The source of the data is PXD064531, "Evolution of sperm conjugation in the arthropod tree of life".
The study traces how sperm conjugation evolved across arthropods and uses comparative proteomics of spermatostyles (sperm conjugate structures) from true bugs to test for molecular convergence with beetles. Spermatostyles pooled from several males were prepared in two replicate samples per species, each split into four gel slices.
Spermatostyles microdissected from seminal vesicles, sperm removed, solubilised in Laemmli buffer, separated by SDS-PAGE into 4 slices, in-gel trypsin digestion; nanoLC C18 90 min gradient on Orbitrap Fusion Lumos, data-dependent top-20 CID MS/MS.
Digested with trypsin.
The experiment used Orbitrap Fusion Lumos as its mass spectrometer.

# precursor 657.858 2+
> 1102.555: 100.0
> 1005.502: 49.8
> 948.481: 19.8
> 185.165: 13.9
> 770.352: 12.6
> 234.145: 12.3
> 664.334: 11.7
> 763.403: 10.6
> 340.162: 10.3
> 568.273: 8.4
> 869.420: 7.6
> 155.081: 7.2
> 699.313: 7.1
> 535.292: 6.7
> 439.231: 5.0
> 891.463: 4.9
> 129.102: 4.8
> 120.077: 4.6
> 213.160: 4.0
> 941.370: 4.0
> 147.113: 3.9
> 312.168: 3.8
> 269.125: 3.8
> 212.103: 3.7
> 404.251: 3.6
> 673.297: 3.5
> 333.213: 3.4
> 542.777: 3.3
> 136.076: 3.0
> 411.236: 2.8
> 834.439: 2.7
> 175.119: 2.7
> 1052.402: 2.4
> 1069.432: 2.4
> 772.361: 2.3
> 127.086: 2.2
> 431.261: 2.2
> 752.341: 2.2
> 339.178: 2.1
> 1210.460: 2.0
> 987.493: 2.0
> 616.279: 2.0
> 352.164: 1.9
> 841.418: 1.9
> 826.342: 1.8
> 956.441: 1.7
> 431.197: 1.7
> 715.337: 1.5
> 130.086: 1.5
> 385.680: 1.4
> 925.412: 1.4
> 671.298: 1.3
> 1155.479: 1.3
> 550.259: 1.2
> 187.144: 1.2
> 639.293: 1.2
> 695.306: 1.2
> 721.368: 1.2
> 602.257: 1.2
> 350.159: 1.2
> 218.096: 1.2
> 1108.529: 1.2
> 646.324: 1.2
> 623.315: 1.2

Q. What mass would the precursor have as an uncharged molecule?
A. 1313.701 Da. Working: subtract the proton mass 1.00728 from the m/z, then multiply by 2.

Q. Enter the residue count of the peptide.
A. Length: 14 residues.

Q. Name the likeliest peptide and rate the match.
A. LVPGGGAVEMAVSK
Probability correct: 0.99

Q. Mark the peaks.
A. 147.113 y1, 234.145 y2, 333.213 y3, 404.251 y4, 535.292 y5, 664.334 y6, 763.403 y7, 834.439 y8, 891.463 y9, 948.481 y10, 1005.502 y11, 1102.555 y12, 213.160 b2, 129.102 y1-H2O, 130.086 y1-NH3, 646.324 y6-H2O, 987.493 y11-H2O, 542.777 y12-H2O++, 185.165 a2, 127.086 internal PG-CO, 155.081 internal PG, 212.103 internal PGG, 269.125 internal PGGG, 340.162 internal PGGGA, 431.197 internal AVEM, 439.231 internal PGGGAV